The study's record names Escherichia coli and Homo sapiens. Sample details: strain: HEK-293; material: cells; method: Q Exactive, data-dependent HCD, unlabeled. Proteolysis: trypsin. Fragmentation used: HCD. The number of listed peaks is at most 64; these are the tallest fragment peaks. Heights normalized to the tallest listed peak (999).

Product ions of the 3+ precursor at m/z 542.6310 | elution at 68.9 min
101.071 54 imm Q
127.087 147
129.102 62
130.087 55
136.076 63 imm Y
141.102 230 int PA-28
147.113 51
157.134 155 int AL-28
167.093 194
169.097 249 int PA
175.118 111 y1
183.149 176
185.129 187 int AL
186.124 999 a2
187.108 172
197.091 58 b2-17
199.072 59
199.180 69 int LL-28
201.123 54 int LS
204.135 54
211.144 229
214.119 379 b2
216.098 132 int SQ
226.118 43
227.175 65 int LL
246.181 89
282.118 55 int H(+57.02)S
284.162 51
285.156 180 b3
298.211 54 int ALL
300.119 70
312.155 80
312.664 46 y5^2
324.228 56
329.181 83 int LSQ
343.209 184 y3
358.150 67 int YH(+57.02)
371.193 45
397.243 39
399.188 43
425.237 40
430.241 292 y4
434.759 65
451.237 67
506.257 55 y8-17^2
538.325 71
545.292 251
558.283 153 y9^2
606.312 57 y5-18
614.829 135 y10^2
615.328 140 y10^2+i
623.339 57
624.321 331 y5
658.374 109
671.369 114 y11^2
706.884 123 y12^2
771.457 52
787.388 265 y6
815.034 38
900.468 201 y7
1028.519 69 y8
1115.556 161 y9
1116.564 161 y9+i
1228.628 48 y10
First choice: NVALLSQLYH(+57.02)SPAR, probability 90%
Intensity explained: 70% | Cleavages seen: 11 of 13 | Protein match: ELAV-like protein 1 (ELAVL1, Q15717) | Protein positions: 192-205 | Measured neutral mass: 1624.871 Da